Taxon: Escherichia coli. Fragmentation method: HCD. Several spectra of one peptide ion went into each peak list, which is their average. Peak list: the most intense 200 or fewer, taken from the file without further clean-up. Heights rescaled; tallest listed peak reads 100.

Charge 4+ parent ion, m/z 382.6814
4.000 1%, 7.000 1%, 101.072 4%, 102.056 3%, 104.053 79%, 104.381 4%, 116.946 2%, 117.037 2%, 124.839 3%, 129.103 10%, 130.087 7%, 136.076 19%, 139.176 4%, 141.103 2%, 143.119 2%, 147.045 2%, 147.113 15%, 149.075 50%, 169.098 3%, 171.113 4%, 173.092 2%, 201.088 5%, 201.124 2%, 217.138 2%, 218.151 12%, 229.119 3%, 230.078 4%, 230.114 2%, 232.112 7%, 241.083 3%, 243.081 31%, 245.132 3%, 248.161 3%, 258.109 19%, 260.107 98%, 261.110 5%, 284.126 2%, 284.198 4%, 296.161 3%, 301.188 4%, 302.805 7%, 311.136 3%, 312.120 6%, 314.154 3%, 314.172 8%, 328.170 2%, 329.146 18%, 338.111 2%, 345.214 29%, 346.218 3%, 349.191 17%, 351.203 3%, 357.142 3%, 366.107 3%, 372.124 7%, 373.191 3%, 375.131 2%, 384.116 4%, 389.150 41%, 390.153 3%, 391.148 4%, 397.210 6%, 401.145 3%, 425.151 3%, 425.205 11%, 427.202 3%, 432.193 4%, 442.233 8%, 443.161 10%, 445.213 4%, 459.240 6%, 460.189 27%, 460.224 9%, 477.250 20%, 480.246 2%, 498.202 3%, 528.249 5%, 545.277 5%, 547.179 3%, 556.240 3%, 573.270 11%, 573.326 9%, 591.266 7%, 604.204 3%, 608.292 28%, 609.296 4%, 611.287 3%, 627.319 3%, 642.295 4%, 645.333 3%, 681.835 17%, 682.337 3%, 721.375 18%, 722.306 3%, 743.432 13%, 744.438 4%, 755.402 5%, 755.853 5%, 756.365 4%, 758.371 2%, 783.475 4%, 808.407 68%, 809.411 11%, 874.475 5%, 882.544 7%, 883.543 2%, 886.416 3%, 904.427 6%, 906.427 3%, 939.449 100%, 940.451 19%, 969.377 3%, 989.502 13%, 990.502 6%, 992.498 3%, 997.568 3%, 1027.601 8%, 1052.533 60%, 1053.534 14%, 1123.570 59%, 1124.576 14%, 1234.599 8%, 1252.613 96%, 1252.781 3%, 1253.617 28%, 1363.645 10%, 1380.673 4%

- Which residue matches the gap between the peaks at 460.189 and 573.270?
  Gap 113.081: leucine or isoleucine (L/I), residue mass 113.084.

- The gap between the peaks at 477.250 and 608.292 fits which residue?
  Spacing 131.042 -> methionine (M), residue mass 131.040.

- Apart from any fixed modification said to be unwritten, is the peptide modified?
  Affirmative: oxidation on M6.

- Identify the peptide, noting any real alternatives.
  MQEALM[+15.9949]SLMQMAK
Posterior probability: 99%
Other contenders: none close

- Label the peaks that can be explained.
  260.107 = b(2) | 104.053 = immonium M | 808.407 = y(7) | 389.150 = b(3) | 243.081 = b(2)-NH3 | 608.292 = y(5) | 460.189 = b(4) | 477.250 = y(4) | 329.146 = internal-QEA | 721.375 = y(6) | 349.191 = y(3) | 147.113 = y(1) | 218.151 = y(2) | 573.270 = b(5) | 809.411 = y(7) 13C | 443.161 = b(4)-NH3 | 129.103 = y(1)-H2O | 460.224 = y(4)-NH3 | 442.233 = internal-QEAL | 314.172 = internal-EAL | 591.266 = y(5)-NH3 | 232.112 = a(2) | 372.124 = b(3)-NH3 | 130.087 = y(1)-NH3 | 459.240 = y(4)-H2O | 545.277 = a(5) | 261.110 = b(2) 13C | 391.148 = internal-MQM | 101.072 = immonium Q | 432.193 = a(4) | 609.296 = y(5) 13C | 373.191 = internal-LMQ | 390.153 = b(3) 13C | 311.136 = internal-QEA-H2O | 556.240 = b(5)-NH3 | 102.056 = immonium E | 296.161 = internal-EAL-H2O | 201.124 = y(2)-NH3

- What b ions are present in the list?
  b2, b3, b4 and b5.

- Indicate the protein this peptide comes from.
  Acetyl-coenzyme A carboxylase carboxyl transferase subunit beta (accD, P0A9Q5), residues 167 to 179.